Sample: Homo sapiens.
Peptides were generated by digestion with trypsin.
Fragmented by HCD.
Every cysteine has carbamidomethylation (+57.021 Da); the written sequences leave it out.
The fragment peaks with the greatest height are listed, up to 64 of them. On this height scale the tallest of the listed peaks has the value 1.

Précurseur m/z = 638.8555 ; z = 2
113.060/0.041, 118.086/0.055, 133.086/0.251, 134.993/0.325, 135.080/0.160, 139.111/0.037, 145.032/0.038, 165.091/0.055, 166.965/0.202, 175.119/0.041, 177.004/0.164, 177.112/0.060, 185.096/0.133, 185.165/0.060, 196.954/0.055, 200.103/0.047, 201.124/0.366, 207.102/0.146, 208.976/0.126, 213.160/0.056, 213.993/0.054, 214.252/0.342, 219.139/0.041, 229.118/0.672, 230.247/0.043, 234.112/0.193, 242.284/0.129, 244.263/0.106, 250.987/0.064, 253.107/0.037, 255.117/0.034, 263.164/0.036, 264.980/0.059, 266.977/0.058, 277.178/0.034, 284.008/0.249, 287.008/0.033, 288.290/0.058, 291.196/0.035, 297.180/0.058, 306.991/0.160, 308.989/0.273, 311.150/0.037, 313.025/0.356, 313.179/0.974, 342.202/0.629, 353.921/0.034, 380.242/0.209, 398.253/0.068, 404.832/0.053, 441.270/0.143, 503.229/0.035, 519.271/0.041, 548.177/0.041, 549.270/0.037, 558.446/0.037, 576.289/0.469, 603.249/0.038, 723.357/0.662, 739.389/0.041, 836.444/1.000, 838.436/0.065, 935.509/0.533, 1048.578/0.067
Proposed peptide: DLLVLFGGWTR
Confidence: 99%
Alternatives: none
Modifications: none
Elemental formula: C61H93N15O15
Mass error: -0.9 ppm
Matched intensity: 43%
Cleavages seen: 7 of 10
Protein match: F-box only protein 42 (FBXO42, Q6P3S6)
Residues: 184-194
Organism: Homo sapiens
Ion assignments:
113.060/0.041 "unassigned", 118.086/0.055 "unassigned", 133.086/0.251 "unassigned", 134.993/0.325 "unassigned", 135.080/0.160 "unassigned", 139.111/0.037 "unassigned", 145.032/0.038 "unassigned", 165.091/0.055 "unassigned", 166.965/0.202 "unassigned", 175.119/0.041 "y1+", 177.004/0.164 "unassigned", 177.112/0.060 "unassigned", 185.096/0.133 "unassigned", 185.165/0.060 "int. LV-CO", 196.954/0.055 "unassigned", 200.103/0.047 "unassigned", 201.124/0.366 "a2+", 207.102/0.146 "unassigned", 208.976/0.126 "unassigned", 213.160/0.056 "int. LV", 213.993/0.054 "unassigned", 214.252/0.342 "unassigned", 219.139/0.041 "unassigned", 229.118/0.672 "b2+", 230.247/0.043 "unassigned", 234.112/0.193 "unassigned", 242.284/0.129 "unassigned", 244.263/0.106 "unassigned", 250.987/0.064 "unassigned", 253.107/0.037 "unassigned", 255.117/0.034 "unassigned", 263.164/0.036 "unassigned", 264.980/0.059 "unassigned", 266.977/0.058 "unassigned", 277.178/0.034 "unassigned", 284.008/0.249 "unassigned", 287.008/0.033 "unassigned", 288.290/0.058 "unassigned", 291.196/0.035 "unassigned", 297.180/0.058 "unassigned", 306.991/0.160 "unassigned", 308.989/0.273 "unassigned", 311.150/0.037 "unassigned", 313.025/0.356 "unassigned", 313.179/0.974 "unassigned", 342.202/0.629 "b3+", 353.921/0.034 "unassigned", 380.242/0.209 "unassigned", 398.253/0.068 "unassigned", 404.832/0.053 "unassigned", 441.270/0.143 "b4+", 503.229/0.035 "unassigned", 519.271/0.041 "y4+", 548.177/0.041 "unassigned", 549.270/0.037 "unassigned", 558.446/0.037 "unassigned", 576.289/0.469 "y5+", 603.249/0.038 "unassigned", 723.357/0.662 "y6+", 739.389/0.041 "unassigned", 836.444/1.000 "y7+", 838.436/0.065 "unassigned", 935.509/0.533 "y8+", 1048.578/0.067 "unassigned"